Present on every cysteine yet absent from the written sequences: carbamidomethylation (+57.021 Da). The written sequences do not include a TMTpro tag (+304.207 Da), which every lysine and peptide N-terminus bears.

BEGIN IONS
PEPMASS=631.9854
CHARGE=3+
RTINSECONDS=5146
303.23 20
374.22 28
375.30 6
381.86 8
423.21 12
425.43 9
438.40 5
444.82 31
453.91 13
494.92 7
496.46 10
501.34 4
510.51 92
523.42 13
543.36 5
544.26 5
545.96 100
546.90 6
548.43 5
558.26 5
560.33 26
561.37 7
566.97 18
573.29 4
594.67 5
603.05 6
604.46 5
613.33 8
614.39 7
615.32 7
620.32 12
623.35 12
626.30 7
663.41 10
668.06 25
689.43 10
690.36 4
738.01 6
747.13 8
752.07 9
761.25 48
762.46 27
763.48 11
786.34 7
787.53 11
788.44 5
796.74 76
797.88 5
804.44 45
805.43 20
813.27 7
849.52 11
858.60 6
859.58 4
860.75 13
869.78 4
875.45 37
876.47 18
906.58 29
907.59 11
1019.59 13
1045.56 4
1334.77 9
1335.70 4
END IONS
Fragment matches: 303.23 y2 +QR, 374.22 y3 +A, 560.33 y4 +W, 689.43 y5 +E, 804.44 y6 +D, 875.45 y7 +A, 438.40 y7²⁺, 494.92 y8²⁺ +L, 1045.56 y9 +G, 523.42 y9²⁺, 566.97 y10²⁺ +S, 548.43 b2 +GW, 663.41 b3 +D, 849.52 b5 +VS, 425.43 b5²⁺, 906.58 b6 +G, 453.91 b6²⁺, 1019.59 b7 +L, 510.51 b7²⁺, 545.96 b8²⁺ +A, 1334.77 b10 +DE, 668.06 b10²⁺, 761.25 b11²⁺ +W, 796.74 b12²⁺ +A, 860.75 b13²⁺ +Q, 543.36 y4-NH3, 786.34 y6-H2O, 501.34 b7-H2O²⁺, 752.07 b11-H2O²⁺, 375.30 y3 M+1, 561.37 y4 M+1, 690.36 y5 M+1, 805.43 y6 M+1, 876.47 y7 M+1, 907.59 b6 M+1, 1335.70 b10 M+1
Assignment: GWDVSGLADEWAQR
ID confidence: near certain
Mods: only the fixed ones
Monoisotopic mass: 1892.9342 Da
Error: +0.1 ppm
Cleavages seen: 12 of 13
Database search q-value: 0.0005
From protein: DNA-directed RNA polymerase subunit beta (rpoB, A0A5P2BEC6)
Location: 929-942

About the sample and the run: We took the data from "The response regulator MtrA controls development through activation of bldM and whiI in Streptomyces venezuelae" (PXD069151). The specimen is from Streptomyces venezuelae. Protein digestion was performed with trypsin. Acquisition: CID on Orbitrap Eclipse. Expect fragment mass errors of up to 0.5 m/z.